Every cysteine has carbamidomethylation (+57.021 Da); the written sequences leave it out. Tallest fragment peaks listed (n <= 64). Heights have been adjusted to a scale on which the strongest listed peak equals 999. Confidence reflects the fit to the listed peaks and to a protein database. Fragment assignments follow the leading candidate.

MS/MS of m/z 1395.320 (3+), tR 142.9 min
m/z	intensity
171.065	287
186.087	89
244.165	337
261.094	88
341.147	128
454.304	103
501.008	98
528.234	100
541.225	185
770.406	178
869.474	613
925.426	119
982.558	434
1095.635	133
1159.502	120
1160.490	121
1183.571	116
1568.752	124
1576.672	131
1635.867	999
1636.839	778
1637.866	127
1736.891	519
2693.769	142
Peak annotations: 244.165 y2 | 454.304 y4 | 770.406 y7 | 869.474 y8 | 982.558 y9 | 1095.635 y10 | 1635.867 y15 | 1736.891 y16 | 1159.502 b10 | 1576.672 b14 | 186.087 int. GQ | 341.147 int. PNE | 541.225 int. PNEAE
Candidate: FGFCGQGELYCTGVNAEIESDITPNEAEIIVDNSPLPK [0.90]
Modifications: only the fixed ones
Calculated monoisotopic mass: 4182.9402 Da
Share of listed intensity explained: 65%
Bond coverage: 10 of 37
Measured neutral mass: 4182.938 Da
Stretches of unproven order: F1-Y10, C11-V14, N15-I22, P24-E28, D32-S34, P35-L36, P37-K38

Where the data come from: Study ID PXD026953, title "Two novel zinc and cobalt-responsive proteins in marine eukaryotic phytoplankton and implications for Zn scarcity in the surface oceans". Sample details: organism: Thalassiosira pseudonana; strain: CCMP1335; material: whole cells; treatment: cobalt added (no zinc); time: log phase; medium: EDTA-buffered trace metal seawater medium. The sample was digested using trypsin. Instrument = Q Exactive.